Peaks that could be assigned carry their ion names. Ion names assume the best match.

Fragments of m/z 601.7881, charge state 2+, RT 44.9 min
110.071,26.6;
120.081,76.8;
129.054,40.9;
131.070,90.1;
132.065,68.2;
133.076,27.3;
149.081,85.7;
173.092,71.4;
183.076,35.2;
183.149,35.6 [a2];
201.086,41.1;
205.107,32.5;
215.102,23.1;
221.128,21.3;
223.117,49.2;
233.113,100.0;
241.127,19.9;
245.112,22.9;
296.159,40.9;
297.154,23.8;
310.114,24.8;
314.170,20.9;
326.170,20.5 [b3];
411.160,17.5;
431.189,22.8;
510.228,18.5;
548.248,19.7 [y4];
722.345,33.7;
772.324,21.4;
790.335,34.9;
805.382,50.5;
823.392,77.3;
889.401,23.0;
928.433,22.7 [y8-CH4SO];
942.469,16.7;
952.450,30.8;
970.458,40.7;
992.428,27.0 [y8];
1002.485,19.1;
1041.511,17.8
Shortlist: {"PLDTEVPM[Oxidation]ER": "35%"}
Precursor neutral mass: 1201.562 Da

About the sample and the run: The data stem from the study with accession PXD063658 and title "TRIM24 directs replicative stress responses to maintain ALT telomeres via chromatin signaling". The sample comes from Homo sapiens. Experimental condition: material: cells; extract: streptavidin pull-down of biotinylated proteins. enzyme=trypsin. Mass spectrometer Orbitrap Fusion Lumos, fragmentation HCD.